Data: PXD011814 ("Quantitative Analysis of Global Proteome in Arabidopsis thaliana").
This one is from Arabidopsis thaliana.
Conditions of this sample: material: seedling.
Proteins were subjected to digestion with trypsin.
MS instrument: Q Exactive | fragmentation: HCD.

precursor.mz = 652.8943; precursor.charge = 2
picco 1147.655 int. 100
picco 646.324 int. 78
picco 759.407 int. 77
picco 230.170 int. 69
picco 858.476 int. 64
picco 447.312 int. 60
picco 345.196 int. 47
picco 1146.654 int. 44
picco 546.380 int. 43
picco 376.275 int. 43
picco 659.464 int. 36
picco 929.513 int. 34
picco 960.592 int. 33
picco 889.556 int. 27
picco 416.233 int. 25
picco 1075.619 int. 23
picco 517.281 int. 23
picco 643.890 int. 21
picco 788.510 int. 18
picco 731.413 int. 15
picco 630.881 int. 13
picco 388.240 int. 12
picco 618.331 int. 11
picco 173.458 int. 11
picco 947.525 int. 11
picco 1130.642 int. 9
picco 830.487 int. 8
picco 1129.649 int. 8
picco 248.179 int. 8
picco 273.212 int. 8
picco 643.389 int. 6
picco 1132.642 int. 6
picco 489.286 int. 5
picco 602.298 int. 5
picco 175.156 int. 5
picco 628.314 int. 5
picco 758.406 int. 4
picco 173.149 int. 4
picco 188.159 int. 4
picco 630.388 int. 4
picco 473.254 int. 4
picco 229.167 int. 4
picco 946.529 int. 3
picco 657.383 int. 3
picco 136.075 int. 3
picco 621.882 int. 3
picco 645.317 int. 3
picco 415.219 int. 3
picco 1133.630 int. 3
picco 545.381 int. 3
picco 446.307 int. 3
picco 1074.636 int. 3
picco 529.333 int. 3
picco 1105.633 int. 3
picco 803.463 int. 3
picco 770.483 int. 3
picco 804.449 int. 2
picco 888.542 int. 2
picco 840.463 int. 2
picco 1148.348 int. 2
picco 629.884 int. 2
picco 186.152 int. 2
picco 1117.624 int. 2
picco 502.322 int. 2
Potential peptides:
1. (tmt)-DATELVAK(tmt)	0.99
Modifications: a TMT 6/10/11-plex tag on the N-terminus and a TMT 6/10/11-plex tag on K8
Molecular formula: C52[13C]8H103N11[15N]2O18
Monoisotopic mass: 1303.7753 Da
Mass error: -1.0 ppm
Bonds covered: 7 of 7
Measured neutral mass: 1303.774 Da
Stretches of unproven order: none
Explained peaks:
376.275	y1
447.312	y2
546.380	y3
659.464	y4
788.510	y5
889.556	y6
960.592	y7
345.196	b1
416.233	b2
517.281	b3
646.324	b4
759.407	b5
858.476	b6
929.513	b7
628.314	b4-H2O
840.463	b6-H2O
388.240	a2
489.286	a3
618.331	a4
731.413	a5
643.890	precursor-H2O 2+
415.219	int. ATEL
230.170	tag ion